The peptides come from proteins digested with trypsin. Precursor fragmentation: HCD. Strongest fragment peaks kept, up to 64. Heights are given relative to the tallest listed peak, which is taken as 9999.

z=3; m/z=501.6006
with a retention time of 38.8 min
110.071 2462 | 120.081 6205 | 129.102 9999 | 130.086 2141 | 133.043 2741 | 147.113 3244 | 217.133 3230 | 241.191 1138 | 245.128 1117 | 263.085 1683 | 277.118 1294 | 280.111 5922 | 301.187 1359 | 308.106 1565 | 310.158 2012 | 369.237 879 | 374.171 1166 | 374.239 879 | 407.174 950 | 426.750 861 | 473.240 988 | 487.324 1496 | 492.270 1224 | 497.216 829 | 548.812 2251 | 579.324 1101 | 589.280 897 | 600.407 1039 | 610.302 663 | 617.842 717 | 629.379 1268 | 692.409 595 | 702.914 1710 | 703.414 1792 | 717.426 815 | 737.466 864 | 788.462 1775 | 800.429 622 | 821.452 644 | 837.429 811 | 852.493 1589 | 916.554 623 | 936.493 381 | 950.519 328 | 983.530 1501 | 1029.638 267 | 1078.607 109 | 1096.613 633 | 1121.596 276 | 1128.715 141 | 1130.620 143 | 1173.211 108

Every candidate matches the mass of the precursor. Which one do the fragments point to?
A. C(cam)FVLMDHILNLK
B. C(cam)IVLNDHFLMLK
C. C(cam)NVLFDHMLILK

(A)
Matches among the b and y ions: 14 for A, 3 for B and 1 for C.

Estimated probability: 99%
Labelled peaks: 110.07 is H immonium | 120.08 is F immonium | 129.10 is y1-18 | 130.09 is y1-17 | 133.04 is a1 | 147.11 is y1 | 280.11 is a2 | 308.11 is b2 | 369.24 is y6^2 | 374.24 is y3 | 407.17 is b3 | 426.75 is y7^2 | 487.32 is y4 | 492.27 is y8^2 | 497.22 is int. LMDH | 548.81 is y9^2 | 600.41 is y5 | 737.47 is y6 | 852.49 is y7 | 983.53 is y8 | 1078.61 is y9-18 | 1096.61 is y9